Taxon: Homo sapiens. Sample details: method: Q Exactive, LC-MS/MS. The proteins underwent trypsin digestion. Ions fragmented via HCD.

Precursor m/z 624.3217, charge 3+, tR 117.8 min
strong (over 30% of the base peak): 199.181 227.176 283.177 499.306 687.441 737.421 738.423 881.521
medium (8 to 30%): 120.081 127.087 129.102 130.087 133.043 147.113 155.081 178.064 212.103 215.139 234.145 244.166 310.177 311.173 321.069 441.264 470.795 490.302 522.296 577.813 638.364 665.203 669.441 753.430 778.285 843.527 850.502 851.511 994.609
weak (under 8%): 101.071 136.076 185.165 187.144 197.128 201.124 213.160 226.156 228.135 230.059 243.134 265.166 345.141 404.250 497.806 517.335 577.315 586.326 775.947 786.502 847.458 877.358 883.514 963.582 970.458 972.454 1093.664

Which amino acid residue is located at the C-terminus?
Lysine, i.e. K.

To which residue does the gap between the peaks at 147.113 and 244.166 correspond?
A gap of 97.053 fits proline (P), residue mass 97.053.

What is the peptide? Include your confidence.
C[+57.0215]C[+57.0215]TQDIVLPDGRVIPK (almost certain)

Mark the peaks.
101.071	Q immonium
129.102	y1-H2O
130.087	y1-NH3
133.043	a1
147.113	y1
226.156	y2-H2O
244.166	y2
321.069	b2
345.141	int TQD
441.264	y8 2+
497.806	y9 2+
638.364	int PDGRVI
665.203	b5
669.441	y6
775.947	y14 2+
778.285	b6
847.458	y15-NH3 2+
877.358	b7
881.521	y8
994.609	y9
1093.664	y10

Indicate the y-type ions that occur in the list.
y1, y2, y6, y8, y9, y10 and y14.

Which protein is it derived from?
Cytochrome P450 4F3 (CYP4F3, Q08477), residues 401 to 416; it is shared, with other genes numbering 1.

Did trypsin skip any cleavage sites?
The missed-cleavage count is 1, with no cut after R12.

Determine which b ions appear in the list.
b2, b5, b6 and b7.